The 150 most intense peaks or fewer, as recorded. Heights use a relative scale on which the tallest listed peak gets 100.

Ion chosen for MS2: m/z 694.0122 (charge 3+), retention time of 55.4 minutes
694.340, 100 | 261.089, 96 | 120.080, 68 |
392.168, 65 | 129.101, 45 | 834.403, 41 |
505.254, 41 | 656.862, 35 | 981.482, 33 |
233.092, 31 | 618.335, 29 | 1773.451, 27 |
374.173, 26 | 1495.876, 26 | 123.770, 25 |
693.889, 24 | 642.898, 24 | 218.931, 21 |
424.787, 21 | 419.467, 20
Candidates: {"MEIPAGLTQSAFSELIGC(+57.02)R": 0.90}
Modifications: carbamidomethylation on C18; Elemental formula: C89H146N24O29S2; Mass error: +0.9 ppm; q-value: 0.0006; Precursor neutral mass: 2079.015 Da; Order not fixed by the main ion series: M1-E2, P4-A11, S13-E14, G17-R19
Labelled peaks:
* 261.089 = b2+
* 120.080 = imm F
* 392.168 = y3+
* 834.403 = y7+
* 505.254 = y4+
* 981.482 = y8+
* 233.092 = a2+
* 618.335 = y5+
* 374.173 = b3+

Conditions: Proteins were subjected to digestion with trypsin. MS2 spectra: HCD, acquired on Orbitrap Exploris 480.